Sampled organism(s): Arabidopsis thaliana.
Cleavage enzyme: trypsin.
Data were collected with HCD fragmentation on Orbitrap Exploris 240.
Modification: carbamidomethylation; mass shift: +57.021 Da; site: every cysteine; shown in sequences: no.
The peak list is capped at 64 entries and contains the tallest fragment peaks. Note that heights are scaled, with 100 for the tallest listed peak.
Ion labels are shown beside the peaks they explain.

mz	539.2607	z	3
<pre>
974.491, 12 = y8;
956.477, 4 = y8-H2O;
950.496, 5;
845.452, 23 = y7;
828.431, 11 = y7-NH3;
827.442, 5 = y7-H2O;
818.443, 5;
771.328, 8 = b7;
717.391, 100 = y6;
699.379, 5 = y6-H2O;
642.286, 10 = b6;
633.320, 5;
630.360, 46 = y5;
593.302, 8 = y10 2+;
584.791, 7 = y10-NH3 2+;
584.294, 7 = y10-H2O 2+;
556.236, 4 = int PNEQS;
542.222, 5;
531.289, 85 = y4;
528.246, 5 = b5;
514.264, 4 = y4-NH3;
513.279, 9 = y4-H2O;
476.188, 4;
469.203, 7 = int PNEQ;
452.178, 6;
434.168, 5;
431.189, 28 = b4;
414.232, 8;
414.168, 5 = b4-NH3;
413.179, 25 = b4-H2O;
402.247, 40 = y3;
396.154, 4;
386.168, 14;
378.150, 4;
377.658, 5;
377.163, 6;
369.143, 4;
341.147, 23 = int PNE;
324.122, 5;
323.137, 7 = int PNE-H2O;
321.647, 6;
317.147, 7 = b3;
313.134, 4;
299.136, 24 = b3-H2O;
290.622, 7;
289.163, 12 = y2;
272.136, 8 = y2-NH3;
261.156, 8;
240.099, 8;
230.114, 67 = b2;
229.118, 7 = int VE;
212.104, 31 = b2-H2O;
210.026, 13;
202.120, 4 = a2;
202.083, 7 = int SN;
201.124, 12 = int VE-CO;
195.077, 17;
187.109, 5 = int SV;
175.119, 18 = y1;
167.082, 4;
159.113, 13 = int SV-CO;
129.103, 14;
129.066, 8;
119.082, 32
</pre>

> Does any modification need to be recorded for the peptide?
No.

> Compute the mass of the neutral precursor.
From (m/z − 1.00728) × 3 we get 1614.760 Da.

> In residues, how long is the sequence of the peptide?
It contains 14 residues.

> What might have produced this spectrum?
1. TQSNPNEQSVELNR (confidence 0.99)

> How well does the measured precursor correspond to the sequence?
The error is +0.3 ppm, given a calculated m/z of 539.2605.

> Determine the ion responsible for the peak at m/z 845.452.
That peak, m/z 845.452, is y7: the last 7 residues (QSVELNR), charge 1+.

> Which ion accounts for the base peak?
m/z 717.391 represents y6, namely the last 6 residues (SVELNR), charge 1+.